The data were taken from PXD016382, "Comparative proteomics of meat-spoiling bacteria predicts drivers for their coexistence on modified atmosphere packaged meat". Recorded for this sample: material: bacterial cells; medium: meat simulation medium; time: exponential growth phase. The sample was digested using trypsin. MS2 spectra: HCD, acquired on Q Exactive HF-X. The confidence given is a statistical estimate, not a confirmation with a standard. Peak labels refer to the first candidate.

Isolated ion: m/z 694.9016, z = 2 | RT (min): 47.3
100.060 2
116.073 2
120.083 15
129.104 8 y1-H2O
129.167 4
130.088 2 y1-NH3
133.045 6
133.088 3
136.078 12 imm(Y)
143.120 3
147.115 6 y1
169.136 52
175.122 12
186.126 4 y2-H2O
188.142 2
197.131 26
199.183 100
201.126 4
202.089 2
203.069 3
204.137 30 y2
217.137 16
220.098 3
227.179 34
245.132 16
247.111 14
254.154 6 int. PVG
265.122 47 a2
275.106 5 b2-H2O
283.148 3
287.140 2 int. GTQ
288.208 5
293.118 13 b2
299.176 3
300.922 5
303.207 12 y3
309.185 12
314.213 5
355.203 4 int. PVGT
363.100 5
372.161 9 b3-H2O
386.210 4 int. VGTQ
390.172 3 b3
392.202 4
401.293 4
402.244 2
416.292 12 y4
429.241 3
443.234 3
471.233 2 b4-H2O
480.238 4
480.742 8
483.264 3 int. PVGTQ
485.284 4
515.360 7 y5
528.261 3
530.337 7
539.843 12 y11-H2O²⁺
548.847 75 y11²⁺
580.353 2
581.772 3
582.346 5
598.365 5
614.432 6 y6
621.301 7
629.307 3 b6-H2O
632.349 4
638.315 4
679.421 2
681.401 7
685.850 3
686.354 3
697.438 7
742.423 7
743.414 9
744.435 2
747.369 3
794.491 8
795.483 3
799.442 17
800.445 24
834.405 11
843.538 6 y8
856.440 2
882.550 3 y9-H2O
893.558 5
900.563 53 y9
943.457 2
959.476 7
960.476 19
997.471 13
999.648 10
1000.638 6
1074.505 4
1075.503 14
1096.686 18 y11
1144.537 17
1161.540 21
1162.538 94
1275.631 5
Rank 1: EYPVGTQVVLVGK
Assignment confidence: secure, 99%
Theoretical neutral mass: 1387.7711 Da
Precursor error: +12.6 ppm
Matched intensity: 33%
Bond coverage: 10 of 12
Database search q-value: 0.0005
Species: Carnobacterium divergens
Precursor neutral mass: 1387.789 Da
Probable co-eluting peptide: IISDC[Carbamidomethyl]GPDELLR, charge 2, m/z 694.36; its peaks: y1 = 175.122; b2 = 227.179; y2 = 288.208; b3 = 314.213; y3 = 401.293; b4 = 429.241; y4 = 530.337; y6 = 742.423; y7 = 799.442; y8 = 959.476; y9 = 1074.505; y10 = 1161.540